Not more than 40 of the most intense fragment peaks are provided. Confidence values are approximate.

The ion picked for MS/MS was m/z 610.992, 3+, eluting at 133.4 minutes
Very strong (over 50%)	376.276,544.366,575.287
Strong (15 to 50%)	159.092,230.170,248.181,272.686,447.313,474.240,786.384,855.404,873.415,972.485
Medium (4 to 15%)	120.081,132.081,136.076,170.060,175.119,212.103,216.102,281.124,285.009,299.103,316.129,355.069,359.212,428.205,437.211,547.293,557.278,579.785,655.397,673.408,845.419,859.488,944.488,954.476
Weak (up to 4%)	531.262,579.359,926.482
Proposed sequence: [TMT6plex]-EDTPNSVWEPAK[TMT6plex]
ID confidence: 99%
Mods: a TMT 6/10/11-plex tag on the N-terminus and a TMT 6/10/11-plex tag on K12; Formula: C76[13C]8H129N17[15N]2O26; Theoretical neutral mass: 1829.9565 Da; Share of listed intensity explained: 81%; Bonds covered: 10 of 11; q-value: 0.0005; Taxon: Homo sapiens; Neutral mass: 1829.954 Da; Order not fixed by the main ion series: P4-N5
Ions assigned:
m/z 159.092: immonium W
m/z 212.103: int(PN)
m/z 230.170: cleaved tag
m/z 272.686: y(3)++
m/z 316.129: int(WE)
m/z 359.212: b(1)+
m/z 376.276: y(1)+
m/z 447.313: y(2)+
m/z 474.240: b(2)+
m/z 544.366: y(3)+
m/z 547.293: a(3)+
m/z 557.278: b(3)-H2O+
m/z 575.287: b(3)+
m/z 655.397: y(4)-H2O+
m/z 673.408: y(4)+
m/z 786.384: b(5)+
m/z 845.419: a(6)+
m/z 855.404: b(6)-H2O+
m/z 859.488: y(5)+
m/z 873.415: b(6)+
m/z 944.488: a(7)+
m/z 954.476: b(7)-H2O+
m/z 972.485: b(7)+

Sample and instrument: The specimen is from Homo sapiens. Experimental condition: material: lung tissue; clinical group: never-smoker lung adenocarcinoma without EGFR or ALK alteration; extract: tryptic peptides, high-pH reversed-phase fraction, global proteome; fraction: 23. The enzyme used for digestion was trypsin. Fragment spectra were generated by HCD and measured on Q Exactive.